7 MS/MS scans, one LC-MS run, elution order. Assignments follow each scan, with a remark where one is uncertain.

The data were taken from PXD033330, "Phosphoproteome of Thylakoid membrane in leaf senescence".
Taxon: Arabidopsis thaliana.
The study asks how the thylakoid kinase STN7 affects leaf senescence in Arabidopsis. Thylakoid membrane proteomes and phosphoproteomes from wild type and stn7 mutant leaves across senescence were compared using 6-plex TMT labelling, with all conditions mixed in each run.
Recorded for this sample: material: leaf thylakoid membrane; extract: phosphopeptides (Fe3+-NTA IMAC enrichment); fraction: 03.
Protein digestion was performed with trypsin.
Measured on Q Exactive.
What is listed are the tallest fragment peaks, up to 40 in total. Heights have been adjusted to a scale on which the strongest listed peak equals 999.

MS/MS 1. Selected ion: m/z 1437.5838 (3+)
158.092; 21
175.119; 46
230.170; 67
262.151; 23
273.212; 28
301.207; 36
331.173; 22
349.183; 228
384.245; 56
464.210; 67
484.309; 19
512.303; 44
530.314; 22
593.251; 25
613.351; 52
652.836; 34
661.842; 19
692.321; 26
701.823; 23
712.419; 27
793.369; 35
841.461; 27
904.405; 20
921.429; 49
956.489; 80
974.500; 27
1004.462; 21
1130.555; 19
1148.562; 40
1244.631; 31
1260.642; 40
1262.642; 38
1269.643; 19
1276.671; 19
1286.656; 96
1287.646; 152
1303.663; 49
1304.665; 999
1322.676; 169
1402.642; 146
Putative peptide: [+229.1629]-GAGMGGMGDY[+79.9663]SNPFDLFES[+79.9663]LFEGMGGMGGMGGGMGSRGSR
Estimated probability: 25%
Not ruled out: [+229.1629]-GAGMGGMGDY[+79.9663]S[+79.9663]NPFDLFESLFEGMGGMGGMGGGMGSRGSR (20%); [+229.1629]-GAGMGGMGDYS[+79.9663]NPFDLFES[+79.9663]LFEGMGGMGGMGGGMGSRGSR (15%)
The fragments leave the site open.
Fragment assignments for the first candidate: 158.092 (y1-NH3) | 175.119 (y1) | 230.170 (intact tag) | 262.151 (y2) | 904.405 (y10-NH3) | 921.429 (y10)

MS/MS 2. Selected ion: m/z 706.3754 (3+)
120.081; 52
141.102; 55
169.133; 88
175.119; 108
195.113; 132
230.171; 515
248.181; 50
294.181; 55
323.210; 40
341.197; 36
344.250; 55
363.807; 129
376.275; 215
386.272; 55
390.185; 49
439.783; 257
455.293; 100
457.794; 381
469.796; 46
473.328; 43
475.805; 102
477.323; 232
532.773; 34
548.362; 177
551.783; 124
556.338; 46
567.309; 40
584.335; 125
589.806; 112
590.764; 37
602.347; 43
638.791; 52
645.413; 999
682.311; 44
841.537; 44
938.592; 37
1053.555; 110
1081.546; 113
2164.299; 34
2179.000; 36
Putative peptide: [+229.1629]-RS[+79.9663]EPPSSEPPVPATK[+229.1629]
Estimated probability: 98%
Mass error: +3.4 ppm
Fragment assignments: 195.113 (PP internal) | 230.171 (intact tag) | 294.181 (PPV internal) | 323.210 (y4^2) | 341.197 (b4-H3PO4^2) | 376.275 (y1) | 386.272 (b1) | 390.185 (b4^2) | 455.293 (b2-H3PO4) | 469.796 (y7^2) | 477.323 (y2) | 548.362 (y3) | 584.335 (b3-H3PO4) | 589.806 (b9-H3PO4^2) | 638.791 (b9^2) | 645.413 (y4) | 682.311 (b3) | 841.537 (y6) | 938.592 (y7) | 1081.546 (b8-H3PO4)

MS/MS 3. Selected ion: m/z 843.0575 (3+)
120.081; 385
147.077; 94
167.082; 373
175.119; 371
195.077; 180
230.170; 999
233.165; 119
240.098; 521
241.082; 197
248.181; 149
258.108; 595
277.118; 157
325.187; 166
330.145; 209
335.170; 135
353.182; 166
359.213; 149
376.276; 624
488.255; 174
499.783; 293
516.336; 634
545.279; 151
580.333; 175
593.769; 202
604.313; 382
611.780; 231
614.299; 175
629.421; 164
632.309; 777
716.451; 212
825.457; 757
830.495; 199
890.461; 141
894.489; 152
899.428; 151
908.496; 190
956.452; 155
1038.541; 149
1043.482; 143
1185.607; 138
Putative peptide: [+229.1629]-EEGSPM[+15.9949]SGSVSPY[+79.9663]NSLGM[+15.9949]K[+229.1629]
Estimated probability: 35%
Not ruled out: [+229.1629]-EEGSPM[+15.9949]SGSVS[+79.9663]PYNSLGM[+15.9949]K[+229.1629] (20%); [+229.1629]-EEGSPM[+15.9949]S[+79.9663]GSVSPYNSLGM[+15.9949]K[+229.1629] (15%); [+229.1629]-EEGSPM[+15.9949]SGS[+79.9663]VSPYNSLGM[+15.9949]K[+229.1629] (15%)
The fragments leave the site open.
Fragment assignments for the first candidate: 230.170 (intact tag) | 359.213 (b1) | 376.276 (y1) | 488.255 (b2) | 516.336 (y3-CH4SO) | 545.279 (b3) | 580.333 (y3) | 604.313 (a4) | 614.299 (b4-H2O) | 629.421 (y4-CH4SO) | 632.309 (b4) | 716.451 (y5-CH4SO) | 830.495 (y6-CH4SO) | 894.489 (y6) | 899.428 (b7-CH4SO) | 956.452 (b8-CH4SO) | 1043.482 (b9-CH4SO)

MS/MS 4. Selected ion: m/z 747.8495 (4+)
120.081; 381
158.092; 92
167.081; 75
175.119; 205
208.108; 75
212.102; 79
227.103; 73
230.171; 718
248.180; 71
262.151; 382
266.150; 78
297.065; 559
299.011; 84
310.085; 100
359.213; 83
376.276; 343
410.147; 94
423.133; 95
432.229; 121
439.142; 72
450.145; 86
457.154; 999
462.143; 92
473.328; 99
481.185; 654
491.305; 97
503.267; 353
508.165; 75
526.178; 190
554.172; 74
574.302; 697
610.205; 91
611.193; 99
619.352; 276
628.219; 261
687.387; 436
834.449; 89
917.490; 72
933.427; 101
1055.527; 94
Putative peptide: [+229.1629]-SDAALFT[+79.9663]LEEGSSPVQNPSTAAEDSR
Estimated probability: 60%
Not ruled out: [+229.1629]-SDAALFTLEEGSS[+79.9663]PVQNPSTAAEDSR (20%); [+229.1629]-SDAALFTLEEGS[+79.9663]SPVQNPSTAAEDSR (5%)
The fragments leave the site open.
Fragment assignments for the first candidate: 120.081 (imm. F) | 158.092 (y1-NH3) | 175.119 (y1) | 230.171 (intact tag) | 262.151 (y2) | 432.229 (b2) | 503.267 (b3) | 574.302 (b4) | 687.387 (b5) | 834.449 (b6) | 917.490 (b7-H3PO4) | 933.427 (y9)

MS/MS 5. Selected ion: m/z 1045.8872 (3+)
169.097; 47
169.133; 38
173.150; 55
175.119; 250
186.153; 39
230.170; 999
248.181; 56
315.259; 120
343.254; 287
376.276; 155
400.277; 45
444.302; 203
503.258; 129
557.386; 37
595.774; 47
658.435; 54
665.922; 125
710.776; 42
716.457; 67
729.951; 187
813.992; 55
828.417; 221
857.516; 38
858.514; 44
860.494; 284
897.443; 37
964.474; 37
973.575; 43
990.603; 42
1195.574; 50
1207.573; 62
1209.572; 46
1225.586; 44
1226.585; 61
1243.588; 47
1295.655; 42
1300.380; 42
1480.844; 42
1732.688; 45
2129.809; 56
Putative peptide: [+229.1629]-LTLTSDLK[+229.1629]QPASVPGSSS[+79.9663]PVENVDR
Estimated probability: 85%
Not ruled out: [+229.1629]-LTLTSDLK[+229.1629]QPAS[+79.9663]VPGSSSPVENVDR (5%)
The fragments leave the site open.
Mass error: +4.2 ppm
Fragment assignments for the first candidate: 169.097 (PA internal) | 175.119 (y1) | 230.170 (intact tag) | 315.259 (a1) | 343.254 (b1) | 444.302 (b2) | 503.258 (y4) | 557.386 (b3) | 658.435 (b4) | 665.922 (b8^2) | 729.951 (b9^2) | 813.992 (b11^2) | 828.417 (y7) | 857.516 (b12^2) | 860.494 (b6) | 897.443 (y8-H3PO4) | 973.575 (b7) | 1225.586 (y12-H3PO4) | 1226.585 (y12-H3PO4 M+1)

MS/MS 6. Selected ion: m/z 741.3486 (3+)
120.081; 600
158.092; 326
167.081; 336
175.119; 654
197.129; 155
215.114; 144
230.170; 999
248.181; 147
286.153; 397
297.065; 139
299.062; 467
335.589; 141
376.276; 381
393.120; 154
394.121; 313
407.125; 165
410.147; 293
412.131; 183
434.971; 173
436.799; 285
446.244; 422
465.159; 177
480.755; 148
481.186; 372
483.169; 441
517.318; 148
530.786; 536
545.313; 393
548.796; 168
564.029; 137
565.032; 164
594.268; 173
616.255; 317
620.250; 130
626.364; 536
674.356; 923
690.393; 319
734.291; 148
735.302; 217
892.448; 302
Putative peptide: [+229.1629]-ESVEFS[+79.9663]PSSASDFSPLAR
Estimated probability: 80%
Fragment assignments: 120.081 (imm. F) | 158.092 (y1-NH3) | 175.119 (y1) | 230.170 (intact tag) | 446.244 (b2) | 517.318 (a3) | 545.313 (b3) | 674.356 (b4) | 690.393 (y6) | 892.448 (y8)

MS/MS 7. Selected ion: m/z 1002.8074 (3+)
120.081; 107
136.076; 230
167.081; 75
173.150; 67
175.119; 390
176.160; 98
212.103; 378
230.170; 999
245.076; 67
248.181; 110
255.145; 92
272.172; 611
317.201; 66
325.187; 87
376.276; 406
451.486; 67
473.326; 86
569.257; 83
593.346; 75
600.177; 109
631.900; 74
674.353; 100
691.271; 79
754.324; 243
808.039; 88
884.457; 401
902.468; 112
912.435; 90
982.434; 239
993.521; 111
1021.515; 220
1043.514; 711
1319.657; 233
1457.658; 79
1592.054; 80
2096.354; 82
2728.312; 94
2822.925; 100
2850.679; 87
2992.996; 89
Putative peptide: [+229.1629]-S[+79.9663]ELDLDHPNIEDYLPSGSSINEPR
Estimated probability: 90%
Mass error: +4.8 ppm; Protein match: Glycerol-3-phosphate acyltransferase 9 (GPAT9, Q8GWG0); Species: Arabidopsis thaliana
Fragment assignments: 136.076 (imm. Y) | 175.119 (y1) | 212.103 (PN internal) | 230.170 (intact tag) | 245.076 (ED internal) | 255.145 (y2-NH3) | 272.172 (y2) | 325.187 (PNI internal) | 569.257 (PNIED internal) | 754.324 (b4) | 884.457 (b6-H3PO4) | 982.434 (b6) | 1021.515 (b7-H3PO4) | 1043.514 (y10) | 1319.657 (y12)